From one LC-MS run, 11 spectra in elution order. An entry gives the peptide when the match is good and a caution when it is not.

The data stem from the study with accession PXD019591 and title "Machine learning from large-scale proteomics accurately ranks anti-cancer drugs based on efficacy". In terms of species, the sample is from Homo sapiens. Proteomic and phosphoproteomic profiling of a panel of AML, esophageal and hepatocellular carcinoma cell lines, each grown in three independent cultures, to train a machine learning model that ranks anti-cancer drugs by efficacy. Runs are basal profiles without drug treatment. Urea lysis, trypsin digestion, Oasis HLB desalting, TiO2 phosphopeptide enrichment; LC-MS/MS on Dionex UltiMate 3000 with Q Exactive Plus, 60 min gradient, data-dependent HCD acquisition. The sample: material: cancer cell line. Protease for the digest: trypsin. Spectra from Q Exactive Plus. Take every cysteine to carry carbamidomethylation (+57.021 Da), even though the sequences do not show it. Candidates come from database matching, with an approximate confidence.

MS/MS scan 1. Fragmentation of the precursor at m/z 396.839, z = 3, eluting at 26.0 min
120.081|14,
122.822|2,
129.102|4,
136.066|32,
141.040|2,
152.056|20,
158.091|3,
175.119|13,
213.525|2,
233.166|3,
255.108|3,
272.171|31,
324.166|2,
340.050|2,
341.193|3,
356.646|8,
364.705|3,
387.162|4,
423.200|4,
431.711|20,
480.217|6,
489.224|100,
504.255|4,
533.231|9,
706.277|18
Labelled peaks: nothing assigned
Rank 1: no confident match

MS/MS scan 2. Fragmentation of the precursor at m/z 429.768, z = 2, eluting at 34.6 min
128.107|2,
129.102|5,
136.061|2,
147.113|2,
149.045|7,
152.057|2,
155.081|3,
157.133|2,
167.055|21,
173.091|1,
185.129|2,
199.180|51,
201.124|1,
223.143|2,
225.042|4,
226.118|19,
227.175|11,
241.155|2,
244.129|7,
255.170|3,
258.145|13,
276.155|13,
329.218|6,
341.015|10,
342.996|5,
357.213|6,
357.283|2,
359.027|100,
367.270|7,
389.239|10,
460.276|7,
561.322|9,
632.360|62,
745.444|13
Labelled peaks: nothing assigned
Rank 1: no confident match

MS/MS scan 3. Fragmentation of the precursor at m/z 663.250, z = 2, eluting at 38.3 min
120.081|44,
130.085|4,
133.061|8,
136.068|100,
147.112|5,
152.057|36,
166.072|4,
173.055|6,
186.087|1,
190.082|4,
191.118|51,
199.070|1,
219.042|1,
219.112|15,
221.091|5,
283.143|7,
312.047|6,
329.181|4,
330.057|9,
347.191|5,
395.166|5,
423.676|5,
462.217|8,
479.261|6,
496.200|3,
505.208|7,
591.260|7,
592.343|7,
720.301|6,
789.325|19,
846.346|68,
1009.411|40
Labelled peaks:
  147.11 y1
  347.19 y3
  462.22 y4
  591.26 y5
  720.30 y6
  219.11 b2
  130.09 y1-NH3
  329.18 y3-H2O
  789.33 y7-H3PO4
  395.17 y7-H3PO4^2
  846.35 y8-H3PO4
  423.68 y8-H3PO4^2
  1009.41 y9-H3PO4
  505.21 y9-H3PO4^2
  191.12 a2
  221.09 int YG
  120.08 immonium F
Rank 1: AFYGS(+79.97)EEDEAK, 99%

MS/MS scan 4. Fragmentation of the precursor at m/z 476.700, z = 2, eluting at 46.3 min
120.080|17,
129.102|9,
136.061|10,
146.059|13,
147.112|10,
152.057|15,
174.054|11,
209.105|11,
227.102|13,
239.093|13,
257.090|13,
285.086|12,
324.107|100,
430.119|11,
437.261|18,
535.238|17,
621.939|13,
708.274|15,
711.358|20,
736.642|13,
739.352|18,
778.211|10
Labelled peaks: nothing assigned
Rank 1: unidentified

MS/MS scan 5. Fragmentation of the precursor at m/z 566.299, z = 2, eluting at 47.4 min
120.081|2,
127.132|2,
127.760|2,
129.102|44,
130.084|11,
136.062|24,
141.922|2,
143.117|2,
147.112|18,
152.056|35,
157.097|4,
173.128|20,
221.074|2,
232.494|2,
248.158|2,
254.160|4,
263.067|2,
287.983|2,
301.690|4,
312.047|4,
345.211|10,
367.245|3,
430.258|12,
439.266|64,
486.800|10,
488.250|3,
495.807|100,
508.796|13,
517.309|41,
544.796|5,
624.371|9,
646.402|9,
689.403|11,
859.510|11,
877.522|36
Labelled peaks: nothing assigned
Rank 1: no confident match

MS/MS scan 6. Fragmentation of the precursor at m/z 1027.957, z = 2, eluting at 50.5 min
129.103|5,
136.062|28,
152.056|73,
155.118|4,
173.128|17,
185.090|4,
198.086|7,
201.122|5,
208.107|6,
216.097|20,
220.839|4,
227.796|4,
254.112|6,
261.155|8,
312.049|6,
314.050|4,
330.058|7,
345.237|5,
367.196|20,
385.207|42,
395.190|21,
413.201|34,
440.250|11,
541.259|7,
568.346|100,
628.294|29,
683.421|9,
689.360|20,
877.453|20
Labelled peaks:
  261.16 y2
  568.35 y5
  413.20 b4
  541.26 b5
  628.29 b6
  129.10 y1-H2O
  395.19 b4-H2O
  185.09 a2
  385.21 a4
Rank 1: (-17.03)-QTSIQSPSSYGNSS(+79.97)PPLNK, 60%; or (-17.03)-QTSIQSPSSYGNS(+79.97)SPPLNK, 10%; or (-17.03)-QTSIQSPSS(+79.97)YGNSSPPLNK, 10%; or (-17.03)-QTSIQSPS(+79.97)SYGNSSPPLNK, 5%
These differ only in where the modification sits.

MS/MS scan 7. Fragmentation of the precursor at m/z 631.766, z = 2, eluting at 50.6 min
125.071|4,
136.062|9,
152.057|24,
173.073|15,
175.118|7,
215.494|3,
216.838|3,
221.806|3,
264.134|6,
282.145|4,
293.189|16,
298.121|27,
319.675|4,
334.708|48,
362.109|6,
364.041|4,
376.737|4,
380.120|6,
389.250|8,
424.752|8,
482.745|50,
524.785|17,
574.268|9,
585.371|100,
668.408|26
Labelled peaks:
  175.12 y1
  389.25 y3
  585.37 y5
  293.19 y5^2
  482.75 y8^2
  668.41 y6-H3PO4
  334.71 y6-H3PO4^2
  298.12 b3-H3PO4
  362.11 int PTT(+79.97)-H2O
  380.12 int PTT(+79.97)
Rank 1: S(+79.97)MPTT(+79.97)PVLTR, 95%

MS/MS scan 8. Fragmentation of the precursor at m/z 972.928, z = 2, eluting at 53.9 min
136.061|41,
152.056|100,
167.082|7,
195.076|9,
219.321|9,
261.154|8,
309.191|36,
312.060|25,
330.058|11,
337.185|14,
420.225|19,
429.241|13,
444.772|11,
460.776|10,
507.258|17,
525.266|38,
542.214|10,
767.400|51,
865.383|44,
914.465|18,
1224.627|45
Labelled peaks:
  261.15 y2
  429.24 y4
  865.38 y8
  767.40 y8-H3PO4
  914.47 y9-H3PO4
  1224.63 y13-H3PO4
  337.19 b4-H3PO4
  525.27 b6-H3PO4
Rank 1: AS(+79.97)PVTSPAAAFPTAS(+79.97)PANK, 60%; or ASPVTS(+79.97)PAAAFPTAS(+79.97)PANK, 20%; or AS(+79.97)PVTSPAAAFPT(+79.97)ASPANK, 5%
These differ only in where the modification sits.

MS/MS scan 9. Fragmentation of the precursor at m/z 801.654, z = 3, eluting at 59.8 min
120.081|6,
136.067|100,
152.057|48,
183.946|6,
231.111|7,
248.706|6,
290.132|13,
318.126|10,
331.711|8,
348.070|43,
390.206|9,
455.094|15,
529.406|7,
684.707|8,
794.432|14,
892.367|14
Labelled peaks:
  390.21 y3
  892.37 y7
  318.13 b2
  290.13 a2
Rank 1: MWVAVASAYSY(+79.97)SDDEEETNR, 20%; or MWVAVASAYSYS(+79.97)DDEEETNR, 15%; or MWVAVASAYS(+79.97)YSDDEEETNR, 10%; or MWVAVASAY(+79.97)SYSDDEEETNR, 10%
These differ only in where the modification sits.

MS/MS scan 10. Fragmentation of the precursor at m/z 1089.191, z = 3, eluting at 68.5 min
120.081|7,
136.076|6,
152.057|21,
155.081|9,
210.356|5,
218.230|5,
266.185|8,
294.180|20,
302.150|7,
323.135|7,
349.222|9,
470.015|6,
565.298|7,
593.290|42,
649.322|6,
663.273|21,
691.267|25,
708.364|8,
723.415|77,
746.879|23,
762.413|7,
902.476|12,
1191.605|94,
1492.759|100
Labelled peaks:
  723.42 y7
  1191.61 y12
  1492.76 y15
  746.88 y15^2
  691.27 b6
  593.29 b6-H3PO4
  663.27 a6
  155.08 int PG
  294.18 int PPV
  302.15 int PGF
  120.08 immonium F
  136.08 immonium Y
Rank 1: SET(+79.97)PPVPPPPPYLASYPGFPENGAPGPPISR, 35%; or S(+79.97)ETPPVPPPPPYLASYPGFPENGAPGPPISR, 20%
These differ only in where the modification sits.

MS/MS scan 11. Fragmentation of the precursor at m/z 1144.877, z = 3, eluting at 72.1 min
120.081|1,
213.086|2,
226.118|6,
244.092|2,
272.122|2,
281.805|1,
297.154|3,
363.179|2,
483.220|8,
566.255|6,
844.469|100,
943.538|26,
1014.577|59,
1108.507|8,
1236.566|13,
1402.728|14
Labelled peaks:
  363.18 y3
  844.47 y8
  943.54 y9
  1014.58 y10
  1402.73 y14
  1108.51 b11-H3PO4
  1236.57 b12-H3PO4
  226.12 int PQ
  297.15 int PQA
  483.22 int PQAAD
Rank 1: SCSPS(+79.97)PVSPQVQPQAADTISDSVAVPASLLGMR, 20%; or SCS(+79.97)PSPVSPQVQPQAADTISDSVAVPASLLGMR, 15%; or SCSPSPVS(+79.97)PQVQPQAADTISDSVAVPASLLGMR, 15%; or S(+79.97)CSPSPVSPQVQPQAADTISDSVAVPASLLGMR, 5%
These differ only in where the modification sits.